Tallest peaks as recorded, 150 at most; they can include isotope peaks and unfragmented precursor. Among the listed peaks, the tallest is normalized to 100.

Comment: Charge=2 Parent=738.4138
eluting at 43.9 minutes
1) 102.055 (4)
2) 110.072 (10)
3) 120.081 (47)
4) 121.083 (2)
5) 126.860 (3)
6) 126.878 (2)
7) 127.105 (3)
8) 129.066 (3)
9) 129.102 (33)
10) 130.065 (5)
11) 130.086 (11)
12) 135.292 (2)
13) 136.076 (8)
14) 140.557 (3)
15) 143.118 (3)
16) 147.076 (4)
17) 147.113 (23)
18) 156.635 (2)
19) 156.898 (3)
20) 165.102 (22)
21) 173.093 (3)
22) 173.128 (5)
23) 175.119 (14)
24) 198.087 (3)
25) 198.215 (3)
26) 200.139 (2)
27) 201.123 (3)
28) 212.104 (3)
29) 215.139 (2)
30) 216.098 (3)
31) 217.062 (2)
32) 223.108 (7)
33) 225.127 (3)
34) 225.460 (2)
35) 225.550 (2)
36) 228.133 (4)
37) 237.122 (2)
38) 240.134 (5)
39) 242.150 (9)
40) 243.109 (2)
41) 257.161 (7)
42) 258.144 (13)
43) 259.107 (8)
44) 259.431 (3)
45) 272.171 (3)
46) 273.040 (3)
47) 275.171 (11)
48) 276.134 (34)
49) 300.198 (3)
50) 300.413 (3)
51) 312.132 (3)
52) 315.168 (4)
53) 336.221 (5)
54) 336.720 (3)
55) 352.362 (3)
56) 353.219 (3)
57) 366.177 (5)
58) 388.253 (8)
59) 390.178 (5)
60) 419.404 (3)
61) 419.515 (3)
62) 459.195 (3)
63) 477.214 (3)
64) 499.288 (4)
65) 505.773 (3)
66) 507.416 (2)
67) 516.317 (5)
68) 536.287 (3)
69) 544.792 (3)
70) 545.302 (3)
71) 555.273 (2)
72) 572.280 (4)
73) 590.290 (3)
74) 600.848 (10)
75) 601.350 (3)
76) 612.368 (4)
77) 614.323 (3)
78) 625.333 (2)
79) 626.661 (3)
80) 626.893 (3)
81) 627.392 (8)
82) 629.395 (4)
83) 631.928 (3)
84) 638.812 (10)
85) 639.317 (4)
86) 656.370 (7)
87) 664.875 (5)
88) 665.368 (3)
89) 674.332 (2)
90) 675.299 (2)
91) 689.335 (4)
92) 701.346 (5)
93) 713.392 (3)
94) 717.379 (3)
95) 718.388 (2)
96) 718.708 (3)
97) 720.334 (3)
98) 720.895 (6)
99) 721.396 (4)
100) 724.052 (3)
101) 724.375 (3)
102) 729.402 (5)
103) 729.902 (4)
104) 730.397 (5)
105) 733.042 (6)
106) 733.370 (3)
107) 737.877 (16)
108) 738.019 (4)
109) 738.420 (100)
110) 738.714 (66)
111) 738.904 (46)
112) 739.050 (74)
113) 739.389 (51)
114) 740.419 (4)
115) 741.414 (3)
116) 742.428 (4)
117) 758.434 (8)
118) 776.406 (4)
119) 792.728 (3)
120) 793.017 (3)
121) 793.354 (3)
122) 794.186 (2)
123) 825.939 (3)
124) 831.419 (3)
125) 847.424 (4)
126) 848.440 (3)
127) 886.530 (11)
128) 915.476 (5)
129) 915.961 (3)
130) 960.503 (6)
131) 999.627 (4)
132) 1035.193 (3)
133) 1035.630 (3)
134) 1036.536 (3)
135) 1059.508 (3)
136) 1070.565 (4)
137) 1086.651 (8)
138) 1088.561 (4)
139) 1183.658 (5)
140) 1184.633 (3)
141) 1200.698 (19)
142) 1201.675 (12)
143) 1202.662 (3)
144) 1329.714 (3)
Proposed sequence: FQNSLKELQLQK (99%)
Calculated monoisotopic mass: 1474.8144 Da
Matched intensity: 37%
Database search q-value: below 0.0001
Source protein: Desmoplakin (DSP, P15924)
Protein positions: 1559-1570
Taxon: Homo sapiens
Precursor neutral mass: 1474.813 Da
Residues whose order the peaks leave open: none
Annotation: E immonium = 102.055, F immonium = 120.081, F immonium isotope = 121.083, y1-H2O = 129.102, y1-NH3 = 130.086, y1 = 147.113, internal SL-CO = 173.128, internal SL = 201.123, internal LQ = 242.150, internal QN = 243.109, y2-H2O = 257.161, y2-NH3 = 258.144, b2-NH3 = 259.107, y2 = 275.171, b2 = 276.134, internal NSL = 315.168, y3 = 388.253, b3 = 390.178, b4-H2O = 459.195, b4 = 477.214, y4-NH3 = 499.288, y4 = 516.317, b9-NH3²⁺ = 536.287, b9²⁺ = 544.792, b5-H2O = 572.280, b5 = 590.290, y10²⁺ = 600.848, y10²⁺ isotope = 601.350, y5-NH3 = 612.368, y5 = 629.395, y11-NH3²⁺ = 656.370, y11²⁺ = 664.875, b11²⁺ = 665.368, p-H2O²⁺ = 729.402, p-H2O²⁺ isotope = 729.902, p-H2O²⁺ 2nd isotope = 730.397, y6-H2O = 740.419, y6 = 758.434, b7 = 847.424, y7 = 886.530, b8 = 960.503, y8 = 999.627, b9-H2O = 1070.565, y9 = 1086.651, b9 = 1088.561, b10-H2O = 1183.658, b10-NH3 = 1184.633, y10 = 1200.698, b10 = 1201.675, b11 = 1329.714

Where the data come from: Species sampled: Homo sapiens. Conditions of this sample: strain: HEK293; material: cell lysate; extract: GFP-Trap affinity pull-down. Peptides were generated by digestion with trypsin. For these measurements the instrument was Q Exactive HF-X and fragmentation was done by HCD.